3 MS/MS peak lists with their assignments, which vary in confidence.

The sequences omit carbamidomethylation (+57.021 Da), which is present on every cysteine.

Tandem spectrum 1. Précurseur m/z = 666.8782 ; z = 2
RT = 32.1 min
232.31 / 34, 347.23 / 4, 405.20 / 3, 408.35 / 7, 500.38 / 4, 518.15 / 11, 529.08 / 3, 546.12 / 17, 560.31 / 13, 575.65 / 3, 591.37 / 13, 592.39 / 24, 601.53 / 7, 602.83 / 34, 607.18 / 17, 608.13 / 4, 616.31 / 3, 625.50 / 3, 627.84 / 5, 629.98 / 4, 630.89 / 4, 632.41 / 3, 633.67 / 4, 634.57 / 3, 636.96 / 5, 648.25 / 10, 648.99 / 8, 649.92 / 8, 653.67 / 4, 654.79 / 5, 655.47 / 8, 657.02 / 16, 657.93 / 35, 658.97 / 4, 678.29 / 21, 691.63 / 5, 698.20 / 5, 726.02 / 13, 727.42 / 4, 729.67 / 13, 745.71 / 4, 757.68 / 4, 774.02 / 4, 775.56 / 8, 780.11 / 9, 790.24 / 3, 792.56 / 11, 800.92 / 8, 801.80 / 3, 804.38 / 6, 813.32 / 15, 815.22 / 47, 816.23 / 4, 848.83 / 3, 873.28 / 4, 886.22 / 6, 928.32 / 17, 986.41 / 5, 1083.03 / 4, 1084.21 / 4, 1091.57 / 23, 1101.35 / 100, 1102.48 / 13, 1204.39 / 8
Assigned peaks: 232.31 -> y2 +GR, 607.18 -> y5 +FLD, 678.29 -> y6 +A, 815.22 -> y7 +H, 928.32 -> y8 +L, 1091.57 -> y9 +Y, 546.12 -> y9^2, 1204.39 -> y10 +L, 602.83 -> y10^2, 405.20 -> b3 +KLY, 518.15 -> b4 +L, 726.02 -> b6 +HA, 873.28 -> b7 +F, 986.41 -> b8 +L, 1101.35 -> b9 +D, 657.93 -> precursor-H2O^2, 608.13 -> y5 13C, 816.23 -> y7 13C, 1102.48 -> b9 13C
Possible sequences:
1. KLYLHAFLDGR: more likely than not, 75%
2. KIYLHAFLDGR: less likely, 25%
Precursor neutral mass: 1331.742 Da

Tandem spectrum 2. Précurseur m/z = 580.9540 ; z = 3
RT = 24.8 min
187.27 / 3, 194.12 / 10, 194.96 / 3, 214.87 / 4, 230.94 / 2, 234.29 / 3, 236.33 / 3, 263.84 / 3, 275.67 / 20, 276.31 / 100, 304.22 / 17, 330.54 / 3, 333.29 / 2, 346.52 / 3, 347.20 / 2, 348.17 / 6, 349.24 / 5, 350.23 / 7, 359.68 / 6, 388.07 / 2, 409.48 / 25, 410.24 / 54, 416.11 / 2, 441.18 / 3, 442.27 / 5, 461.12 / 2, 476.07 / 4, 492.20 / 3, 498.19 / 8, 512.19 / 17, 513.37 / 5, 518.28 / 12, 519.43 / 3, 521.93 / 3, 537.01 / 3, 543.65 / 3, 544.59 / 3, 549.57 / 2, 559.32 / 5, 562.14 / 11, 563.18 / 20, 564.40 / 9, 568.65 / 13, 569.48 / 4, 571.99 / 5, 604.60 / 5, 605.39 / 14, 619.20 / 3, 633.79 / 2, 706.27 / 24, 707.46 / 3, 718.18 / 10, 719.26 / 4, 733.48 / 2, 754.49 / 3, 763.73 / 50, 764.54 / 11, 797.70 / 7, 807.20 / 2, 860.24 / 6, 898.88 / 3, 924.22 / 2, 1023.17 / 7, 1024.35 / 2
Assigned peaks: 276.31 -> y2 +EK, 476.07 -> y4 +TV, 605.39 -> y5 +E, 718.18 -> y6 +I, 518.28 -> y9^2 +PGY, 763.73 -> y14^2, 214.87 -> b2 +DV, 860.24 -> b9, 512.19 -> b10^2 +Y, 568.65 -> b11^2 +I, 733.48 -> b14^2 +ETV, 706.27 -> b7 or y13^2, 719.26 -> y6 13C
Possible sequences:
1. DVDPHAAPGYIETVEK: almost certain, 99%
PTMs: none; Bonds covered: 7 of 15; Precursor neutral mass: 1739.840 Da

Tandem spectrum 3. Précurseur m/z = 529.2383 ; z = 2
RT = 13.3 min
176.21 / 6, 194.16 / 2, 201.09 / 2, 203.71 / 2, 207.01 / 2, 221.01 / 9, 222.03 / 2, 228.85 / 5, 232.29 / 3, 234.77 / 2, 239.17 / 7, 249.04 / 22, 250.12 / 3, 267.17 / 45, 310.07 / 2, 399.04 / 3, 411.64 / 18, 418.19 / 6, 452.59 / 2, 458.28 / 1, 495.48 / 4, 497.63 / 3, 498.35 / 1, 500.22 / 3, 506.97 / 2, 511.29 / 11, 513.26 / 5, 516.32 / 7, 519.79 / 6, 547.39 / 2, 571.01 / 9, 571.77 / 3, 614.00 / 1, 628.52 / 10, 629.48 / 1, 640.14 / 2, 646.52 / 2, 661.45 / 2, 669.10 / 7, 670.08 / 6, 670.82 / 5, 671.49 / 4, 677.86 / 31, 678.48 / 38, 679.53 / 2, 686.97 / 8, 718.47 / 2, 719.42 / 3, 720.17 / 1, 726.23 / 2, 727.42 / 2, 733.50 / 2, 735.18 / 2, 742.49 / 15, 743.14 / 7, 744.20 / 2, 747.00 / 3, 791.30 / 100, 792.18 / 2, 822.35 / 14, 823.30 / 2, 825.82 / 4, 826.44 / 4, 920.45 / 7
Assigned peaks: 232.29 -> y2 +GR, 418.19 -> y4 +GE, 791.30 -> y7 +PFE, 920.45 -> y8 +E, 267.17 -> b2 +HE, 511.29 -> b4 +PF, 826.44 -> b7 +EGE, 249.04 -> b2-H2O, 239.17 -> a2, 792.18 -> y7 13C
Possible sequences:
1. HEPFEGEGR: highly likely, 95%
PTMs: none; Bonds covered: 5 of 8; Precursor neutral mass: 1056.462 Da

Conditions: The specimen is from Trichococcus patagoniensis. Cleaved with trypsin. Instrument and fragmentation method: LTQ Orbitrap, CID. Expect fragment mass errors of up to 0.5 m/z.